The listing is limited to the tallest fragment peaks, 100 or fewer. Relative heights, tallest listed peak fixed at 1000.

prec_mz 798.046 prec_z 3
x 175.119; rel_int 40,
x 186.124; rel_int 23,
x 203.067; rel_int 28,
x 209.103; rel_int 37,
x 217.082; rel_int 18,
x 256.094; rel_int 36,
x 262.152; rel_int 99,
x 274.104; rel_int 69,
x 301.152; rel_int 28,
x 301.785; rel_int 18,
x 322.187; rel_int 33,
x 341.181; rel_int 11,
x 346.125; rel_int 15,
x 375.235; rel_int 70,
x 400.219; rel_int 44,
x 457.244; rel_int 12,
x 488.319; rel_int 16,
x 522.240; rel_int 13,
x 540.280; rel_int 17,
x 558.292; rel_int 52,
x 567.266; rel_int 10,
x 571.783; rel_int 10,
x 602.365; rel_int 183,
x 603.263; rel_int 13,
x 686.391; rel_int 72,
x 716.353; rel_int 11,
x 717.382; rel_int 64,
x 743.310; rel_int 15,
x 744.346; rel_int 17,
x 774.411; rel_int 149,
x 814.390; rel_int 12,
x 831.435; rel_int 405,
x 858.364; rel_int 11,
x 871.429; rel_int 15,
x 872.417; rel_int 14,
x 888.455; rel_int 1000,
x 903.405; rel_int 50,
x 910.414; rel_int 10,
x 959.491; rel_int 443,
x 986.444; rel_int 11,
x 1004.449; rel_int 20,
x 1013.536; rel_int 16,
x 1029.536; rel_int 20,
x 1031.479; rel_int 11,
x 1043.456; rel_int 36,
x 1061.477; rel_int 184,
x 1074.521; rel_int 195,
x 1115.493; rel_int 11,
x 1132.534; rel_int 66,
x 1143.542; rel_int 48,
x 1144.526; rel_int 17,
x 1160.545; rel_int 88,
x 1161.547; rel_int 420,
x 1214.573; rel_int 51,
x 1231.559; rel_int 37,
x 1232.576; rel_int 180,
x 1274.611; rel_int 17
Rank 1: GKDVGTSEETGVASDAGGGDNLLSR - 99%
Chemical formula: C95H158N30O42
Share of listed intensity explained: 89%
Cleavages seen: 21 of 24
Protein match: Uncharacterized protein (SMACR_04240, A0A8S8ZTE5)
Organism: Sordaria macrospora
Peak annotations: y1 175.119; y2 262.152; y3 375.235; y4 488.319; y5 602.365; y6 717.382; y7 774.411; y8 831.435; y9 888.455; y10 959.491; y11 1074.521; y12 1161.547; y13 1232.576; b2 186.124; b3 301.152; b4 400.219; b5 457.244; b6 558.292; b9 903.405; b10 1004.449; b11 1061.477; b12 1160.545; y9-NH3 871.429; y12-H2O 1143.542; y12-NH3 1144.526; b6-H2O 540.280; b10-H2O 986.444; b11-H2O 1043.456; b11-H2O 2+ 522.240; SD internal 203.067; SE internal 217.082; ASD-H2O internal 256.094; ASD internal 274.104; SEE internal 346.125

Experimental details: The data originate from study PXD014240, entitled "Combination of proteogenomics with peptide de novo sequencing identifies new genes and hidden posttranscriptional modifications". The sample analysed here came from Sordaria macrospora. Conditions of this sample: strain: R19027 (wild type); genotype: wild type; genome: PRJNA391581; material: mycelium; time: 7 days; medium: BMM liquid medium; method: trypsin digestion, pH 8. Enzyme used for proteolysis: trypsin.